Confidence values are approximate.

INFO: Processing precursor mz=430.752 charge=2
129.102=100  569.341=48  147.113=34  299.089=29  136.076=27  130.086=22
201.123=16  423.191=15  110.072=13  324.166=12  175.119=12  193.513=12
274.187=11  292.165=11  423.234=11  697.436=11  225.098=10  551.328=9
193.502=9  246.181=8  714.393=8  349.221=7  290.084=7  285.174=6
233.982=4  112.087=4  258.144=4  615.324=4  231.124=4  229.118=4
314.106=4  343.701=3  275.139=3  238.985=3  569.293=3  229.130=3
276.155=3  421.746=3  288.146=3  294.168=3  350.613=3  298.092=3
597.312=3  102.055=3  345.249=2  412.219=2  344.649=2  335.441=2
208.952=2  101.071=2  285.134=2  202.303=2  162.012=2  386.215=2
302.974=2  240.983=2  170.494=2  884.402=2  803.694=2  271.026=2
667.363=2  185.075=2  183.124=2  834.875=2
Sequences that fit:
  YKHSVVK (prob. 95%)
Mods: none | Source protein: Complement C5 (C5, P01031) | Position in protein: 690-696
Fragment annotation: 110.072 -> imm(H), 129.102 -> y1-H2O, 130.086 -> y1-NH3, 136.076 -> imm(Y), 147.113 -> y1, 246.181 -> y2, 275.139 -> b2-NH3, 285.174 -> y5²⁺, 292.165 -> b2, 324.166 -> internal-HSV, 345.249 -> y3, 349.221 -> y6²⁺, 421.746 -> precursor-H2O²⁺, 423.234 -> internal-HSVV, 551.328 -> y5-H2O, 569.341 -> y5, 597.312 -> b5-H2O, 615.324 -> b5, 697.436 -> y6, 714.393 -> b6

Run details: The sample was obtained from Homo sapiens. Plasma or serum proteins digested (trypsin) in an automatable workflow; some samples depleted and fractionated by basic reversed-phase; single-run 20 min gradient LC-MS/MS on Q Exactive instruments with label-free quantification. Experimental condition: extract: depleted plasma, basic reversed-phase peptide fraction; fraction: 5. Digested with trypsin. Note that fragmentation was by HCD.